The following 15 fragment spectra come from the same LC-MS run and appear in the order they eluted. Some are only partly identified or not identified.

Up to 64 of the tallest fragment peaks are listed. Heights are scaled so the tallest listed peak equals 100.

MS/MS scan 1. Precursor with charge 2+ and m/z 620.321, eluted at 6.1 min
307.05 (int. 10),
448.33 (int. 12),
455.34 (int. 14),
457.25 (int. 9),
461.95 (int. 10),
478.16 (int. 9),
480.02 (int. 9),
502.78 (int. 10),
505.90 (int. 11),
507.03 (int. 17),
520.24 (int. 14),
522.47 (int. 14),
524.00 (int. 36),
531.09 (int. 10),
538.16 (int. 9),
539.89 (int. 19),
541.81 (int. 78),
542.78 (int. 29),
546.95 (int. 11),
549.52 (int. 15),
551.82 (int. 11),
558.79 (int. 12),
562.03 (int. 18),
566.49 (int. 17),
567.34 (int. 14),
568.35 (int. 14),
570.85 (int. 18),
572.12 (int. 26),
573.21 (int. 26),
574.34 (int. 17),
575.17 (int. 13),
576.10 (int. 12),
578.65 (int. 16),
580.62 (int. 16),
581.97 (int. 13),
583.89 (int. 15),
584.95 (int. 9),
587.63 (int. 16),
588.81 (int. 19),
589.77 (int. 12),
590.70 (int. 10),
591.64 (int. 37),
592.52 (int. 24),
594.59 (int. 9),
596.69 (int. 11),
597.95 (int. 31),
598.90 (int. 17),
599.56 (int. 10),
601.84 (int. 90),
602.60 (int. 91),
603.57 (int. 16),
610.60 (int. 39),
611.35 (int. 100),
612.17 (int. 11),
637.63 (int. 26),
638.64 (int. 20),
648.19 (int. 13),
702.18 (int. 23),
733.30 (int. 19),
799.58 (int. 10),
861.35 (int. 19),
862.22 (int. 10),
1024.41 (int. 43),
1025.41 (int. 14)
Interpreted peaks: nothing assigned
Best hit: no reliable match

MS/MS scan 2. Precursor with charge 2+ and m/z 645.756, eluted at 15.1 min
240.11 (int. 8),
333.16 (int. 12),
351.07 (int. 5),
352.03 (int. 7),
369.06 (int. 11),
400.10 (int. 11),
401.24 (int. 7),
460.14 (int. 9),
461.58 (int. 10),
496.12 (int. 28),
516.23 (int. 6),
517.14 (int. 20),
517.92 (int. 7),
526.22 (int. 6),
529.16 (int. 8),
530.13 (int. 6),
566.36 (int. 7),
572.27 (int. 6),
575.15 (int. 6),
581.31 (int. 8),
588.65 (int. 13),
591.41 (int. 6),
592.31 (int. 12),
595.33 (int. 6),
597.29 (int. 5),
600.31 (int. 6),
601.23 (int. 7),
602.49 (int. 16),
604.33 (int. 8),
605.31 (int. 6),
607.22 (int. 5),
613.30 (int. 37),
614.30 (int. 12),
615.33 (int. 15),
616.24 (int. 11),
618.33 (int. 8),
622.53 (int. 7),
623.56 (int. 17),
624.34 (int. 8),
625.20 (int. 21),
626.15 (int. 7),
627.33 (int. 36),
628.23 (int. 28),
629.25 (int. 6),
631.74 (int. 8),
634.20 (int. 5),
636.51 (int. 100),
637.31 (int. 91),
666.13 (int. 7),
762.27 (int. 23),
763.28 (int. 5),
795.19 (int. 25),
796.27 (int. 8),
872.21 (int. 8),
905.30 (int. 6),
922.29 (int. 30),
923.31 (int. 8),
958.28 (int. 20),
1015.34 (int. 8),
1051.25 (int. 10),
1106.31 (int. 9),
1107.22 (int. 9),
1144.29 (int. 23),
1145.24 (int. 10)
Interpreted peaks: nothing assigned
Best hit: unidentified

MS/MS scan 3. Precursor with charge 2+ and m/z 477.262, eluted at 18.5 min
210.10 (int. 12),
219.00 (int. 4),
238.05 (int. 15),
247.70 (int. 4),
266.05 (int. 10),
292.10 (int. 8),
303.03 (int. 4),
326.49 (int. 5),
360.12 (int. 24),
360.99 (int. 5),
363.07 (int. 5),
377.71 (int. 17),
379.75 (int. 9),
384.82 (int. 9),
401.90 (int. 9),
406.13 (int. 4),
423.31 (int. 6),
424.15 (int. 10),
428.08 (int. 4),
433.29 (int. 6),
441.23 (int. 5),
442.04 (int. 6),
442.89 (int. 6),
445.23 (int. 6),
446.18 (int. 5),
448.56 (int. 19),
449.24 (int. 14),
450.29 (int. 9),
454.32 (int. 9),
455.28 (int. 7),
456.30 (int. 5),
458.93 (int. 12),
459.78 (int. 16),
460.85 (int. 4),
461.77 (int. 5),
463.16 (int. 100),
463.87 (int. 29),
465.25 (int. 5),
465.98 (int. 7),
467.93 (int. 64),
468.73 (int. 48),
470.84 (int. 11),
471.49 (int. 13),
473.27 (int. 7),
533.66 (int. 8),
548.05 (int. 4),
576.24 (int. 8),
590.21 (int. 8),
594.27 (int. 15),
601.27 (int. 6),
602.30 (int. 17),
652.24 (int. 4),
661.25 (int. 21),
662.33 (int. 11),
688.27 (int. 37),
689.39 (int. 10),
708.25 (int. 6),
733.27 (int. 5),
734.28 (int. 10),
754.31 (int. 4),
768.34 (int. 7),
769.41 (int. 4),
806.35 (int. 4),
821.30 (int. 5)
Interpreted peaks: nothing assigned
Best hit: no peptide assigned

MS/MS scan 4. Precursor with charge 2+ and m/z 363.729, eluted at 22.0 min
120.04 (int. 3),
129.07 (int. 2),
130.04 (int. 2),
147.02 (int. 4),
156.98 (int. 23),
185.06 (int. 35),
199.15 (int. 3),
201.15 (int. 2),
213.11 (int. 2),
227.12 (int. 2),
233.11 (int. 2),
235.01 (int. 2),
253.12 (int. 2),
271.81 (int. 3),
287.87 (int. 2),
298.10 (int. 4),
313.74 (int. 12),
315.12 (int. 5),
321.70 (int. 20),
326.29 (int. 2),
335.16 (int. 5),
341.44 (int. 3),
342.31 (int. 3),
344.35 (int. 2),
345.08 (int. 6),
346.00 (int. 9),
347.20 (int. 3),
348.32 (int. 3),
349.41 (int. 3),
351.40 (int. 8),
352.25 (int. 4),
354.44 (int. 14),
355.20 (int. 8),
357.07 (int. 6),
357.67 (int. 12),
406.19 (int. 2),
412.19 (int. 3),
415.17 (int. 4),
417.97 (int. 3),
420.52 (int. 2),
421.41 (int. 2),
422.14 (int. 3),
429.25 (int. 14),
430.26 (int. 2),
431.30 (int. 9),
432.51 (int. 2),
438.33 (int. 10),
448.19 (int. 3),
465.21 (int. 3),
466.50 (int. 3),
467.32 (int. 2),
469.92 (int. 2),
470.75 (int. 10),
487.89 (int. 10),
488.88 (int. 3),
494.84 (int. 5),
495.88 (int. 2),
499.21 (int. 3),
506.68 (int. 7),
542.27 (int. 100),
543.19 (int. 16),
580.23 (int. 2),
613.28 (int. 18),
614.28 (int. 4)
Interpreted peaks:
ion	m/z
y1 +K	147.02
y3 +PA	315.12
y5 +GG	429.25
y7 +LA	613.28
b2 +LL	227.12
b7	580.23
y1-H2O	129.07
a2	199.15
y5+i	430.26
y7+i	614.28
Best hit: LLAGGPAK
Confidence in the match: 40%
Other contenders: LALGGPAK (20%)
The order of two neighbouring residues is in doubt.

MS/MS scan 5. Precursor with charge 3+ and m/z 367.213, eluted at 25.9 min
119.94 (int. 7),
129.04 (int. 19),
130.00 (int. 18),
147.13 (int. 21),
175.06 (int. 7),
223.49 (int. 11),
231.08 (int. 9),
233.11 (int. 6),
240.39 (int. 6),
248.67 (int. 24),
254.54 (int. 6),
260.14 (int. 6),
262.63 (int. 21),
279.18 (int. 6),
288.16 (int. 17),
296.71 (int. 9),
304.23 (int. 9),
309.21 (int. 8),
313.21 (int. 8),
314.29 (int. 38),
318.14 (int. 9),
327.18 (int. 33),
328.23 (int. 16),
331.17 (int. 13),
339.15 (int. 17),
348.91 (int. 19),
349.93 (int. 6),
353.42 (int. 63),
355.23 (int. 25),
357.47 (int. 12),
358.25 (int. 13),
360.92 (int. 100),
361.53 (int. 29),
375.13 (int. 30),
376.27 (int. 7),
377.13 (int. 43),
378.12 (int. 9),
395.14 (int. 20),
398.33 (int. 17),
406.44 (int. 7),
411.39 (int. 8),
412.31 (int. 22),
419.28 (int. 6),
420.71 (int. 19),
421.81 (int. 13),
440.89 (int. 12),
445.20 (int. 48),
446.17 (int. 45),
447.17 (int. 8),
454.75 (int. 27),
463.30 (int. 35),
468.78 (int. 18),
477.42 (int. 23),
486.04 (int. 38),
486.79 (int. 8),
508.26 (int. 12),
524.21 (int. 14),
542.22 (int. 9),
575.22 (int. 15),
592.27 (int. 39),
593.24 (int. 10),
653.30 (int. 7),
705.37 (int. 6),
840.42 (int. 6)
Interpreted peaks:
ion	m/z
y1 +K	147.13
y2 +L	260.14
y6^2	353.42
y8^2 +KH	486.04
b7	840.42
b7^2	420.71
b3-NH3	377.13
b2^2 or y1-H2O	129.04
b8^2 or y8-H2O^2	477.42
prec-H2O^3	361.53
imm(F)	119.94
b3-NH3+i	378.12
Best hit: QKHLGFELK
Confidence in the match: 70%
Other contenders: none in contention

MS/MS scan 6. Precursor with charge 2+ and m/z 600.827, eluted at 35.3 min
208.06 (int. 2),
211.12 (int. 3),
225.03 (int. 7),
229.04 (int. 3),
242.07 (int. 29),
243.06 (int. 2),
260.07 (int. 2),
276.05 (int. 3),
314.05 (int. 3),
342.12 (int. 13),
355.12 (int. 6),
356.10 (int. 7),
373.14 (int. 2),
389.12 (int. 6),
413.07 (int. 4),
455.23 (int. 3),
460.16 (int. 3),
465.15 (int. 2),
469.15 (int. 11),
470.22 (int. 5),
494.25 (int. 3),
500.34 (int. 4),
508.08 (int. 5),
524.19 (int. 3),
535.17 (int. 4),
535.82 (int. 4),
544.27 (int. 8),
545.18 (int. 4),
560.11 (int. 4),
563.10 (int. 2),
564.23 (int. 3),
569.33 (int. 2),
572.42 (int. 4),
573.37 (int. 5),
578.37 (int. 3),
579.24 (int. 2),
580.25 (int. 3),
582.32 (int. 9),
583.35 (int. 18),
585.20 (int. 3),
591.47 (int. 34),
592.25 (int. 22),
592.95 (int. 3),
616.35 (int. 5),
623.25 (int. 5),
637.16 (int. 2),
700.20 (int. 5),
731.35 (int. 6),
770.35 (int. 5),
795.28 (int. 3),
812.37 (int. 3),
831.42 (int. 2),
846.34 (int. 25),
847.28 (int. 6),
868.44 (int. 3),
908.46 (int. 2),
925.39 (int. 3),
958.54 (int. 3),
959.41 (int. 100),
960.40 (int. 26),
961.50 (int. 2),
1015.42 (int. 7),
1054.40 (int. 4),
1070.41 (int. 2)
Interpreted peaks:
ion	m/z
y2 +EK	276.05
y3 +I	389.12
y7	831.42
y8 +Q	959.41
b3 +AAV	242.07
b5 +QV	469.15
b6 +L	582.32
b8 +DD	812.37
b9 +I	925.39
b10 +E	1054.40
b6-H2O	564.23
b8-NH3	795.28
b9-NH3	908.46
a4	342.12
prec-H2O^2	591.47
y8+i	960.40
Best hit: AAVQVLDDIEK
Confidence in the match: 75%
Other contenders: none in contention

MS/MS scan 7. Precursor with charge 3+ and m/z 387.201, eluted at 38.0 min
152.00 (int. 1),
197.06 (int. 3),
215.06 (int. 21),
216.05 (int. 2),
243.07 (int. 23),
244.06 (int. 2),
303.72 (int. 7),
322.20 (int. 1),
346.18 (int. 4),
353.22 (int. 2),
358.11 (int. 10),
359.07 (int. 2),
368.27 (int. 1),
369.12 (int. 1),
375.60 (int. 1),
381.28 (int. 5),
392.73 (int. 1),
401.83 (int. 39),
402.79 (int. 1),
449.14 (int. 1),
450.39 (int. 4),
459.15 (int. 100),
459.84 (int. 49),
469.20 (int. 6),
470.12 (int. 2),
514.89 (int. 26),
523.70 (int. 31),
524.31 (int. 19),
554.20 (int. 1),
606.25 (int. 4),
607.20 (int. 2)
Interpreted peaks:
ion	m/z
y6^2	346.18
y8^2 +NL	459.15
b2 +(pyro)-QM	243.07
y8-H2O^2	450.39
a2	215.06
prec-H2O^3	381.28
Best hit: (pyro)-QMNLTTGKQR
Confidence in the match: 65%
Other contenders: none in contention

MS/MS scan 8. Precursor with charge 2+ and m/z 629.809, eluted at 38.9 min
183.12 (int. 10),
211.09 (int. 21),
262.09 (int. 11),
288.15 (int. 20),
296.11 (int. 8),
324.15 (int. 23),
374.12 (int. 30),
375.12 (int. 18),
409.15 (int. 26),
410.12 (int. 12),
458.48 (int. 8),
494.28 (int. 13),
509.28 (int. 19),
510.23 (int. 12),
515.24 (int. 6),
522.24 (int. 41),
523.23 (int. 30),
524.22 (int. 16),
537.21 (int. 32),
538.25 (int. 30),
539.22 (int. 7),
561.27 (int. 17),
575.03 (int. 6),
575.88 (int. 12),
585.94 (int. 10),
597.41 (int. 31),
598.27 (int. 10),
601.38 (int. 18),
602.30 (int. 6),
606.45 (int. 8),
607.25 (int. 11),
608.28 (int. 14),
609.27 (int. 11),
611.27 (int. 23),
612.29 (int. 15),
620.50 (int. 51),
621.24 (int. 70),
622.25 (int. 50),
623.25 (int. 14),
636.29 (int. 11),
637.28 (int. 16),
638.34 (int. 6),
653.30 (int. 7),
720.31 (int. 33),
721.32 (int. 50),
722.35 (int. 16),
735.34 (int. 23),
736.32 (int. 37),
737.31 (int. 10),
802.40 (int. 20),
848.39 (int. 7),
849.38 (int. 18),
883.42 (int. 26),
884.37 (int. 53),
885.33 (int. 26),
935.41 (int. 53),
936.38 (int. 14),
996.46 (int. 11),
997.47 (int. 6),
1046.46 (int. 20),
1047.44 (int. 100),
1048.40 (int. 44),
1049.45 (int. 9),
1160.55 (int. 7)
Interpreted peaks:
ion	m/z
y5	608.28
b4	522.24
a4	494.28
y2 or b2	262.09
y3 or b3	409.15
prec-H2O^2	621.24
Best hit: FNFLEQAFDK
Confidence in the match: 45%
Other contenders: PPDPDNTFLSR (5%)
More than one peptide fits the precursor and some of the fragments.

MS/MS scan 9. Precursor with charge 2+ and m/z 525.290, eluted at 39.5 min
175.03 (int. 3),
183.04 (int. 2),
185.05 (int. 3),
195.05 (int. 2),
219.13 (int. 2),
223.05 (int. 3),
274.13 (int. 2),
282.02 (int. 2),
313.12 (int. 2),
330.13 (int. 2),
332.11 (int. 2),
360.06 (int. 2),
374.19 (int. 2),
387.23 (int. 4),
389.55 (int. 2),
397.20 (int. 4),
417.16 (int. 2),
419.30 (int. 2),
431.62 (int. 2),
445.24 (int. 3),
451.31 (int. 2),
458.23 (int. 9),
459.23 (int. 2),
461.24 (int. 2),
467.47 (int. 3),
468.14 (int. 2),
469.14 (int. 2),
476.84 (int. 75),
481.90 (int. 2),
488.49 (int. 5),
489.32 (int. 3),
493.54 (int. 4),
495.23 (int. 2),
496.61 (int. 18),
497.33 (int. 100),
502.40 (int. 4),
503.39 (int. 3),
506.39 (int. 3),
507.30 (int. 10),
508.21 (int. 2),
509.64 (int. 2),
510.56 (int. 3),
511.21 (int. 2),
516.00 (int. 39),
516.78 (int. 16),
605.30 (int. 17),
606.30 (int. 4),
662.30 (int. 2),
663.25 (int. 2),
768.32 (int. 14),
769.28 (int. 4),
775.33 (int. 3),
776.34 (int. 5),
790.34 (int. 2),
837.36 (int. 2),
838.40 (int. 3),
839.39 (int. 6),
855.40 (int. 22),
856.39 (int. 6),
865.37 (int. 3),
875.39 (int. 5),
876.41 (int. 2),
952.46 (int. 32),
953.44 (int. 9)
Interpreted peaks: nothing assigned
Best hit: not identified

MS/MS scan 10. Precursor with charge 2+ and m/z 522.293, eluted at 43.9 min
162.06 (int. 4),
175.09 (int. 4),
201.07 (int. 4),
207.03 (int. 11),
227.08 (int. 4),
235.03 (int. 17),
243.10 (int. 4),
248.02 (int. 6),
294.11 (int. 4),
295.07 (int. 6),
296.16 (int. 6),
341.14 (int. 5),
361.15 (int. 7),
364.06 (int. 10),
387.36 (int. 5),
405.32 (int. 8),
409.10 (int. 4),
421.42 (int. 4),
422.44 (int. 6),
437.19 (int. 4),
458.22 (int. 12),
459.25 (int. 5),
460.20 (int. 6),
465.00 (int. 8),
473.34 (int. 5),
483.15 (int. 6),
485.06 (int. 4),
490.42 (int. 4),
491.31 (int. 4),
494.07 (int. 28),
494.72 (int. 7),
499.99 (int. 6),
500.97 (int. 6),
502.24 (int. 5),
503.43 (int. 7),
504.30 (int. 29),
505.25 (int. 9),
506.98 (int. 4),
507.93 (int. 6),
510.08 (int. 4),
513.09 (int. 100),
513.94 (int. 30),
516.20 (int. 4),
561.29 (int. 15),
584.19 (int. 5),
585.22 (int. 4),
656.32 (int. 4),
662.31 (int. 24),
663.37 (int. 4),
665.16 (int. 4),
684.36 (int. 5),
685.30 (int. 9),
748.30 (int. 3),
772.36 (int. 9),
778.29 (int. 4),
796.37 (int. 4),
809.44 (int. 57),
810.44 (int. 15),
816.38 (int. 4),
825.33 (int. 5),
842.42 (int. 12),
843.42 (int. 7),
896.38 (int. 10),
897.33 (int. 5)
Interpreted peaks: nothing assigned
Best hit: unidentified

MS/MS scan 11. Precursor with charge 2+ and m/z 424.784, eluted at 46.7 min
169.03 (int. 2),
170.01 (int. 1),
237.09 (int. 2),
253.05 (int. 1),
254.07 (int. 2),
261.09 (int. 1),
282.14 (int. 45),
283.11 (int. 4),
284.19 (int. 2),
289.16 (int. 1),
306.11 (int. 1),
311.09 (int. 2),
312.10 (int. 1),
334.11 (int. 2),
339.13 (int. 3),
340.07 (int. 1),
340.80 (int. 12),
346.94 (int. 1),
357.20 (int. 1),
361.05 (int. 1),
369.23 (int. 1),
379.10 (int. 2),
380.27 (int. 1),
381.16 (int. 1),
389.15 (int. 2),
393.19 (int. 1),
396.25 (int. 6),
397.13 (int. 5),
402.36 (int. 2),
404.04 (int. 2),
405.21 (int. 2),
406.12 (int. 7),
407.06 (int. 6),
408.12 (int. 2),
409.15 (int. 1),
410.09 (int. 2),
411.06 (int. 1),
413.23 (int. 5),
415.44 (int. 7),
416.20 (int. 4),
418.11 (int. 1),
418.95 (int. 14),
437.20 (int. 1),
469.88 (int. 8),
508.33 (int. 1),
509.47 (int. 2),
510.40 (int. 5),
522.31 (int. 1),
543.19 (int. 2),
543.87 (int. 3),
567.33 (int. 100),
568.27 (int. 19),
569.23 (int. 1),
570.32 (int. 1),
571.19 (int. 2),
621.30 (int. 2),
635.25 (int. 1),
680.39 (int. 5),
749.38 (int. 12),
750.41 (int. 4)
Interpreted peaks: nothing assigned
Best hit: unassigned

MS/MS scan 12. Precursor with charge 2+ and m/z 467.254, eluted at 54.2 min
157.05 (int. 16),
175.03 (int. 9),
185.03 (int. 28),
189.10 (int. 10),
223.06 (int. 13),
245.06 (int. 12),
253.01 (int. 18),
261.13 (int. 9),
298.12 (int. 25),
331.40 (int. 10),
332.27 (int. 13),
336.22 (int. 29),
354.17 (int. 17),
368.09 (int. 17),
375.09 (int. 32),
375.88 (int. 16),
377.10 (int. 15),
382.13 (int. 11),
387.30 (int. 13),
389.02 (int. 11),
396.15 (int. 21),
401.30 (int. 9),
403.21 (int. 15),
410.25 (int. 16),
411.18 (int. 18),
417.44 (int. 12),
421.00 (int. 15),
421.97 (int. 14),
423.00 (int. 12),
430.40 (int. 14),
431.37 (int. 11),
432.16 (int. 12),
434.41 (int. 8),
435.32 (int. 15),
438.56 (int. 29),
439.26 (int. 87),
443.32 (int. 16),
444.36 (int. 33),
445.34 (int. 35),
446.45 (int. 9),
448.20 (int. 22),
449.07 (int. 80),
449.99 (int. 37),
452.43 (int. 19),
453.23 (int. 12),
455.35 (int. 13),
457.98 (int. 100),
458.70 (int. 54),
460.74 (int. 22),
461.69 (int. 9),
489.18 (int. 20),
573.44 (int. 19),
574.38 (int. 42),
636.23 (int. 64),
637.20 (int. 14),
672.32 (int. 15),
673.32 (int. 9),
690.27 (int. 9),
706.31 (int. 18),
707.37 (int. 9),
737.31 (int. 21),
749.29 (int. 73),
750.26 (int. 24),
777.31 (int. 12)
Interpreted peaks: nothing assigned
Best hit: not identified

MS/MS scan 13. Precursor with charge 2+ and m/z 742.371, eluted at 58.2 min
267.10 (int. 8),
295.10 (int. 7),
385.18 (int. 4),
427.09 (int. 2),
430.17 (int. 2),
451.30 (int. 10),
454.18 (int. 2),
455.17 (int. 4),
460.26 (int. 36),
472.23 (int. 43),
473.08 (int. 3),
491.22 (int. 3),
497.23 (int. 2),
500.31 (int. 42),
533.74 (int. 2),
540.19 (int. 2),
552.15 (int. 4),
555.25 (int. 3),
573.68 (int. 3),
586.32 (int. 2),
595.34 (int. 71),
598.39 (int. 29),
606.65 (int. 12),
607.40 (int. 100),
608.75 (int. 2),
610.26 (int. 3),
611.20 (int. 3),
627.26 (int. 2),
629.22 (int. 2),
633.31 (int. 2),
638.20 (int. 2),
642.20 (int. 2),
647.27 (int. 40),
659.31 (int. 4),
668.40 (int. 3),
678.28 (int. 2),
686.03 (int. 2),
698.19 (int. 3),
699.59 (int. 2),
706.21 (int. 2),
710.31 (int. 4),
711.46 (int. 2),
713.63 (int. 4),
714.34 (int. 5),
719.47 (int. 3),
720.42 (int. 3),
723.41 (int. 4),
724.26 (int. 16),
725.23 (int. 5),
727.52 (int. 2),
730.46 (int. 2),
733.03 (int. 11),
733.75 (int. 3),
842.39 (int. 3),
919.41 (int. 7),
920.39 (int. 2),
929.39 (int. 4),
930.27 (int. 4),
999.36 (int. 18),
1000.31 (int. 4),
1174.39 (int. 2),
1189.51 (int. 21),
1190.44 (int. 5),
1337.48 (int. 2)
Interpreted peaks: nothing assigned
Best hit: no confident match

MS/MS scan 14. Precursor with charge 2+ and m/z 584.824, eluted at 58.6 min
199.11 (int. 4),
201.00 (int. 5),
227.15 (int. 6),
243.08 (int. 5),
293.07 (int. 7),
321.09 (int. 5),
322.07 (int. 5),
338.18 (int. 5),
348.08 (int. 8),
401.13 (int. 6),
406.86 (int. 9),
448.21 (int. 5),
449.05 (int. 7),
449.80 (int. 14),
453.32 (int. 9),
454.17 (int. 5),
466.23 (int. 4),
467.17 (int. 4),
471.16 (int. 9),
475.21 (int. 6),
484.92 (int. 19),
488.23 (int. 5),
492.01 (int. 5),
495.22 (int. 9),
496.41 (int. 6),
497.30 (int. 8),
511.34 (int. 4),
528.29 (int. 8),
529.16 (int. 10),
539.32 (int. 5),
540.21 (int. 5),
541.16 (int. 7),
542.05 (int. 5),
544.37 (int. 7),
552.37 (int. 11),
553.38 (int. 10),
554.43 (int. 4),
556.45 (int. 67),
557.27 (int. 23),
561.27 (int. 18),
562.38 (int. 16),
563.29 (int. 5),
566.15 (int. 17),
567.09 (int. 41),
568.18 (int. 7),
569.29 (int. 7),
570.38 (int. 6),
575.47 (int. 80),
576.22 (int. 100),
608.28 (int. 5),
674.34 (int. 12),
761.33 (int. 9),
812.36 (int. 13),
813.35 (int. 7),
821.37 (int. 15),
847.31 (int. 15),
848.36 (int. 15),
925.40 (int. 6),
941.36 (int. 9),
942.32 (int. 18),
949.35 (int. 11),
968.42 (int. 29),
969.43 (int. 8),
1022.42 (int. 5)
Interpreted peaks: nothing assigned
Best hit: not identified

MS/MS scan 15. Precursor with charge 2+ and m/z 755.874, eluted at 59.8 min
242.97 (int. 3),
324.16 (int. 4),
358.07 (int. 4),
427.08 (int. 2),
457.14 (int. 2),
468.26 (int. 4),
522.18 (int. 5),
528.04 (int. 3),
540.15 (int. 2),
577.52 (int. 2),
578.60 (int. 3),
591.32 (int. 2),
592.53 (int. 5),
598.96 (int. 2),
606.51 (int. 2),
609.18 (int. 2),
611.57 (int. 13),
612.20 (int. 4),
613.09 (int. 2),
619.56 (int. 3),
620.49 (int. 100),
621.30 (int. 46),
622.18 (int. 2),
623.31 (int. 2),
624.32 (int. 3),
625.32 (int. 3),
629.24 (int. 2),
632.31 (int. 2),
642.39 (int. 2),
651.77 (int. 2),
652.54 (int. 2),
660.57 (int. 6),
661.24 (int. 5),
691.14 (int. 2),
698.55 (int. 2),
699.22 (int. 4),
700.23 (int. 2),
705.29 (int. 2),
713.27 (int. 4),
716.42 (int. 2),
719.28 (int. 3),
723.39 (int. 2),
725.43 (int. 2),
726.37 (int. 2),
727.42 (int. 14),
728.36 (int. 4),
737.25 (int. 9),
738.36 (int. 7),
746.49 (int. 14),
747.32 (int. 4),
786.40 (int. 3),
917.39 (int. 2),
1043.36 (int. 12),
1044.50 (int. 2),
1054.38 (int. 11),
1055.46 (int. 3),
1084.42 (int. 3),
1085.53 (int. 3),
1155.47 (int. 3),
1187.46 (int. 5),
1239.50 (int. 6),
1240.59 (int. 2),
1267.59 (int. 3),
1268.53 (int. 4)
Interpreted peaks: nothing assigned
Best hit: none found

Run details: These are CID spectra acquired on Orbitrap Fusion ETD. MS2 resolution: low (0.5 m/z tolerance). Origin: chemical peptide synthesis.